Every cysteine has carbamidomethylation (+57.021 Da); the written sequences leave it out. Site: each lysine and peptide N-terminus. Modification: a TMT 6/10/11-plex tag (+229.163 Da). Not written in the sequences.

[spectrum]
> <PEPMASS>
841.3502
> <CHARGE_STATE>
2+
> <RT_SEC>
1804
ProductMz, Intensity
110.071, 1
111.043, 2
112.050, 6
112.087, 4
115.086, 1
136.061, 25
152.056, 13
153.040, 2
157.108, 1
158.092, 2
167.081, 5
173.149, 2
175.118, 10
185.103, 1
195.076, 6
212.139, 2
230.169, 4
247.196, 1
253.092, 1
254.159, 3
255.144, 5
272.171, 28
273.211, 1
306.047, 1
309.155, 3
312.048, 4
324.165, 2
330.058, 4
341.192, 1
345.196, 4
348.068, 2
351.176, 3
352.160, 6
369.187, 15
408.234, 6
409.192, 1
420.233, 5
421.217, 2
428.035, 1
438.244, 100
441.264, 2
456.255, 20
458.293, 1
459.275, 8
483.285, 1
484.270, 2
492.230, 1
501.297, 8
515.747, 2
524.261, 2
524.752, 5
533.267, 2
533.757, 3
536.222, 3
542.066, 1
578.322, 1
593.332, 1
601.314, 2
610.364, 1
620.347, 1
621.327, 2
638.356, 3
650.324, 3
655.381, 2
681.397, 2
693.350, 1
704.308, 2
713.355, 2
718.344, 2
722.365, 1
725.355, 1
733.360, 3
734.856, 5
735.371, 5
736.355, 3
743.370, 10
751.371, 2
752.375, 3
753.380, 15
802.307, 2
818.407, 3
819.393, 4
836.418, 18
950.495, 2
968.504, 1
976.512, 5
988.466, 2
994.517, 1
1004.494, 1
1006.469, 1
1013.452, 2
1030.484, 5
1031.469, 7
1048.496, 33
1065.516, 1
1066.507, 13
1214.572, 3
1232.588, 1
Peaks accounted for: [(110.071, "imm H"), (112.087, "imm R-NH3"), (157.108, "y1-H2O+"), (158.092, "y1-NH3+"), (175.118, "y1+"), (230.169, "intact tag"), (253.092, "int(HD)"), (254.159, "y2-H2O+"), (255.144, "y2-NH3+"), (272.171, "y2+"), (341.192, "y3-H3PO4+"), (345.196, "b1+"), (409.192, "int(RHD)"), (438.244, "y4-H3PO4+"), (483.285, "b2-H2O+"), (484.270, "b2-NH3+"), (501.297, "b2+"), (524.752, "b7-H3PO4++"), (536.222, "y4+"), (610.364, "a3+"), (620.347, "b3-H2O+"), (621.327, "b3-NH3+"), (638.356, "b3+"), (650.324, "y6-H3PO4+"), (735.371, "b4-H2O+"), (736.355, "b4-NH3+"), (753.380, "b4+"), (836.418, "b5-H3PO4+"), (1048.496, "b7-H3PO4+")]
Likeliest peptide: DRHDT[Phospho]PDPS[Phospho]PR [almost certain, 99%]
Mass error: -0.2 ppm; Bond coverage: 7 of 10; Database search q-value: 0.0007; From protein: BUD13 homolog (BUD13, Q9BRD0); Protein positions: 143-153; Measured neutral mass: 1680.686 Da; Order not shown by the fragments: T5-D7, P8-S9

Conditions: The origin of the sample is Homo sapiens. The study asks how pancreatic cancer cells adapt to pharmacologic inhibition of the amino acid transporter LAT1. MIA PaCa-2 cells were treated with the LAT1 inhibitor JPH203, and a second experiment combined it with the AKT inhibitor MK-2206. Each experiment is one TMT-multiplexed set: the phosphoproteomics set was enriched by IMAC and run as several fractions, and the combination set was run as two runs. The sample was digested using trypsin. Spectra were acquired on Q Exactive.